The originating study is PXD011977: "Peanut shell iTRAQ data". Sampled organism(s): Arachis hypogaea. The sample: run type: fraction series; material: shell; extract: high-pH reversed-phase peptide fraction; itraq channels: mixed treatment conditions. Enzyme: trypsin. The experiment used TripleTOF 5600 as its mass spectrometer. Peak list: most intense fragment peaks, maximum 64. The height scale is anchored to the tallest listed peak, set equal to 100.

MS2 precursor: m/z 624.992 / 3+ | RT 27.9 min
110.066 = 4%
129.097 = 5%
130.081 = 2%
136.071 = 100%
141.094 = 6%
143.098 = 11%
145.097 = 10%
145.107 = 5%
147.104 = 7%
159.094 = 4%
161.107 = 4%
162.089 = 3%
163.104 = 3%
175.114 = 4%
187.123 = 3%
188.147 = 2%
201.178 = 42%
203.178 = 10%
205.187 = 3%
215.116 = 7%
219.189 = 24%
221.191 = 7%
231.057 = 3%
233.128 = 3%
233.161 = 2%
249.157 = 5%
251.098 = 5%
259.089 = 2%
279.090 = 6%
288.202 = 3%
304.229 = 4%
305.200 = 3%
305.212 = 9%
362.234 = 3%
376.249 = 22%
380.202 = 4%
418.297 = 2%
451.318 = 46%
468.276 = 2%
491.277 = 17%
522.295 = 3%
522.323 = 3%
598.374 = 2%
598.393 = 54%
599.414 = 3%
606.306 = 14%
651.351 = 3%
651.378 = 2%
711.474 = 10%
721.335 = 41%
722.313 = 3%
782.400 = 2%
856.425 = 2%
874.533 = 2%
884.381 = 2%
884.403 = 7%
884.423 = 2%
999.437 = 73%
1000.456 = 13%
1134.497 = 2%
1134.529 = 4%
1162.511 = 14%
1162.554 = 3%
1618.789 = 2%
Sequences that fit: {"(itraq8)-ADDDYDYLFK(itraq8)": "99%"}
Theoretical neutral mass: 1871.9403 Da | Share of listed intensity explained: 44% | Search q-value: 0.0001 | Observed mass: 1871.954 Da | Order not shown by the fragments: none
Annotated peaks: {"intact tag": 305.21, "b1": 376.25, "y1": 451.32, "b2": 491.28, "y2": 598.39, "b3": 606.31, "y3": 711.47, "b4": 721.34, "y4": 874.53, "b5": 884.40, "b6": 999.44}